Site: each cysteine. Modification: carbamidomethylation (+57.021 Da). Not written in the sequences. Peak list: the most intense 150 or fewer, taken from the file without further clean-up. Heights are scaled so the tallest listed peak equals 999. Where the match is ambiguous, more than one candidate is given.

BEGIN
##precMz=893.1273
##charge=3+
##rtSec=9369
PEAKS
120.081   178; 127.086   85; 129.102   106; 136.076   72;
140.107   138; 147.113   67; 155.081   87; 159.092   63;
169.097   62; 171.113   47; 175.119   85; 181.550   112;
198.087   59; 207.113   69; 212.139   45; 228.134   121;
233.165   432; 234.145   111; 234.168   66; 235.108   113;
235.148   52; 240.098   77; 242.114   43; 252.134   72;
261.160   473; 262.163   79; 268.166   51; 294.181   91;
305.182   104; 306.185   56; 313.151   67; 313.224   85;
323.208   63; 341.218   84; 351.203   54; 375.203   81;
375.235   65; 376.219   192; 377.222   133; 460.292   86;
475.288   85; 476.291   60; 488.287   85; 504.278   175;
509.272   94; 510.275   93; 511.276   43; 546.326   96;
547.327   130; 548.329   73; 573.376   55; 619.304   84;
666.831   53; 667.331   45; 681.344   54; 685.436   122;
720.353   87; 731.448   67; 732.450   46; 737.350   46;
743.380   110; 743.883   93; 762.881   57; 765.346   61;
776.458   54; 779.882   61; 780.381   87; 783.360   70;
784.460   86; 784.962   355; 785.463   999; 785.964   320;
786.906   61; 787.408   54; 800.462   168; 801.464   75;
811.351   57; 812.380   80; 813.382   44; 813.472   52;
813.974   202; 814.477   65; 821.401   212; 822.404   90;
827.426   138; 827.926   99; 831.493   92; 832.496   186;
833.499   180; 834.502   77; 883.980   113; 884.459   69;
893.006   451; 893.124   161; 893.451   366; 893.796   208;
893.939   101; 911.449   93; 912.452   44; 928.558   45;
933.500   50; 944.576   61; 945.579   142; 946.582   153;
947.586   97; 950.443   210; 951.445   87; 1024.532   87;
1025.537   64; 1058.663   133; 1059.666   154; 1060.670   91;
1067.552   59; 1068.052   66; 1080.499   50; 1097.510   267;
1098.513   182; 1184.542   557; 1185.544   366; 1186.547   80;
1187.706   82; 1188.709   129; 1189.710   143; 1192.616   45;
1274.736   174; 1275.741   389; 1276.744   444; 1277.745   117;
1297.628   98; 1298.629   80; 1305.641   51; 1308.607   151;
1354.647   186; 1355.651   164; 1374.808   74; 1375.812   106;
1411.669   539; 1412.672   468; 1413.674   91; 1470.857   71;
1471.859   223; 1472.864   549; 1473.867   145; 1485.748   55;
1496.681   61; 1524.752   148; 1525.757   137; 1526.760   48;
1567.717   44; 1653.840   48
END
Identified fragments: p(3+) isotope = 893.45, y7 = 800.46, p(3+) = 893.12, y15(2+) = 827.43, y6 = 685.44, y13(2+) = 743.38, y15(2+) isotope = 827.93, y13(2+) isotope = 743.88, b8 = 911.45, b9 = 1024.53, y1 = 175.12, b7 = 812.38, y7 isotope = 801.46, y19(2+) isotope = 1068.05, b9 isotope = 1025.54, y19(2+) = 1067.55, y13 = 1485.75, b6 = 681.34, y17(2+) = 933.50, y15 = 1653.84, b2 = 171.11, y8 = 928.56, b11 = 1192.62, b8 isotope = 912.45, b7 isotope = 813.38
Candidate peptides:
1. GLMELHMVLPAPDTDEKN[Deamidated]GLNLLR: 0.90
Calculated monoisotopic mass: 2676.3615 Da
Precursor error: -0.5 ppm
Protein: Stalled ribosome sensor GCN1 (GCN1, Q92616)
Location: 1105-1128
Residues whose order the peaks leave open: G1-L2, M3-L5, P10-A11, P12-E16, G19-L23

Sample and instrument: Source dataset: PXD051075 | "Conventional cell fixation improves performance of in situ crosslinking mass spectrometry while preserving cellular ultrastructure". The study's record names Escherichia coli and Homo sapiens. Sample conditions: strain: A549; material: cells; treatment: 4% formaldehyde fixation; dose: 1 mM labeling reagent; time: 30 min labeling; medium: Ham's F-12K with 10% FBS. Enzymatic digestion was performed using trypsin. How were the spectra acquired? On Orbitrap Eclipse, using HCD.